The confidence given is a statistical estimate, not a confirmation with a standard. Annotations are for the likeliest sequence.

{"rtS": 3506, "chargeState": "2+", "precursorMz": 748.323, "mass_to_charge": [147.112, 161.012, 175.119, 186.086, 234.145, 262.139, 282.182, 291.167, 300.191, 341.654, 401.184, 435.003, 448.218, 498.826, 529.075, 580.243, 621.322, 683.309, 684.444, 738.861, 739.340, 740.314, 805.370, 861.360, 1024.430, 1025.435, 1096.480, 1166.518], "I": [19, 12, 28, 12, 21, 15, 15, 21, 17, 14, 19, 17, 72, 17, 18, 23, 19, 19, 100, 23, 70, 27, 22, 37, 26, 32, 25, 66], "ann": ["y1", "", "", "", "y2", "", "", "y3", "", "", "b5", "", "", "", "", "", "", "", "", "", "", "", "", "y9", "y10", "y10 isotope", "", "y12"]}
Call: GSGQAAYGASEGFGSK with a sodium ion in place of a proton (+21.982 Da) (unlocalised) (tentative)
Neutral mass: 1494.631 Da

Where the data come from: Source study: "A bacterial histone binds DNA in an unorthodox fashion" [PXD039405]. Sample details: organism: Bdellovibrio bacteriovorus; material: cells; extract: whole cell extract; method: Q Exactive, HCD, 120 min gradient. The protease used was trypsin. Fragmentation type: HCD.